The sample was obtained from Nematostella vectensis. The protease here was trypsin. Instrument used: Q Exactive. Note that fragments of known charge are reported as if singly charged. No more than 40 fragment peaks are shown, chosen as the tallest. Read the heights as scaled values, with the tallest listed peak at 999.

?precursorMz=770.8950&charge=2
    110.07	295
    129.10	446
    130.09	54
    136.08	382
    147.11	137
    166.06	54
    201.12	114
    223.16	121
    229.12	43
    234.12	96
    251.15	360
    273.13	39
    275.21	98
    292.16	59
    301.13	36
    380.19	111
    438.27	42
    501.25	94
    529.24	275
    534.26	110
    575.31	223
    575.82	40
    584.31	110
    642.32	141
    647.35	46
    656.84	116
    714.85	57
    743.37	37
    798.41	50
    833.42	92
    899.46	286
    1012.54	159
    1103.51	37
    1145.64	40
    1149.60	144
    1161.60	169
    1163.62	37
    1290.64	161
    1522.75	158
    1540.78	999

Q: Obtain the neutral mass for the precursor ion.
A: 1539.775 Da, calculated as (m/z − 1.00728) × 2.

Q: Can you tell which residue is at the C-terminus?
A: It is lysine (K).

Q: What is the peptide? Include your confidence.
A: DLYHITMTQYKK
Probability correct: 0.99

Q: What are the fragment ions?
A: H immonium at 110.07, y(1)-H2O at 129.10, y(1)-NH3 at 130.09, Y immonium at 136.08, y(1) at 147.11, a(2) at 201.12, internal-HI-CO at 223.16, b(2) at 229.12, internal-HI at 251.15, internal-YH-CO at 273.13, y(2) at 275.21, internal-YK at 292.16, internal-YH at 301.13, y(3) at 438.27, a(4) at 501.25, b(4) at 529.24, y(9)^2 at 575.31, b(5) at 642.32, y(10)^2 at 656.84, b(6) at 743.37, y(6) at 798.41, y(7) at 899.46, y(8) at 1012.54, b(9) at 1103.51, y(9) at 1149.60, prec at 1540.78

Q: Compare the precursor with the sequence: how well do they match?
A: With a calculated m/z of 770.8951, the error comes to -0.1 ppm.

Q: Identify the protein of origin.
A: 2,3-bisphosphoglycerate-independent phosphoglycerate mutase (NEMVEDRAFT_v1g183697, A7RZB7), residues 291 to 302; number of other genes with the same peptide: 1.